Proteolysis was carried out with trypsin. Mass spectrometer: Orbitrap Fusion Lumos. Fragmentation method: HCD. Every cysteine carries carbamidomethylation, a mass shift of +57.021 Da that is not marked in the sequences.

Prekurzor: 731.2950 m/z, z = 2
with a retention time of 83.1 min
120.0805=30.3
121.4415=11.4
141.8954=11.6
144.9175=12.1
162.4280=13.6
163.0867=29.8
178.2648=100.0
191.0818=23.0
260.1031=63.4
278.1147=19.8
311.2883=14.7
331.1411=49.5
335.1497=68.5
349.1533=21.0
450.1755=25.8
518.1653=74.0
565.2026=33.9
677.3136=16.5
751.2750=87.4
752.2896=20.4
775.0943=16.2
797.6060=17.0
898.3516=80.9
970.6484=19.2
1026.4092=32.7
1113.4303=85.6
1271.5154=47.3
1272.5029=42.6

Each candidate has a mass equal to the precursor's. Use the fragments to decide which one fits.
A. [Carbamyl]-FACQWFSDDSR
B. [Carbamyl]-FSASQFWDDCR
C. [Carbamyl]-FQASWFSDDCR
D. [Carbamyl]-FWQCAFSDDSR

It is B, [Carbamyl]-FSASQFWDDCR. The b and y ions that match come to 2 for A, 11 for B, 5 for C and 2 for D.

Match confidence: high
Matched peaks: 335.1497 is y2; 450.1755 is y3; 565.2026 is y4; 751.2750 is y5; 898.3516 is y6; 1026.4092 is y7; 1113.4303 is y8; 1271.5154 is y10; 191.0818 is b1; 278.1147 is b2; 349.1533 is b3; 260.1031 is b2-18; 331.1411 is b3-18; 163.0867 is a1; 120.0805 is immonium F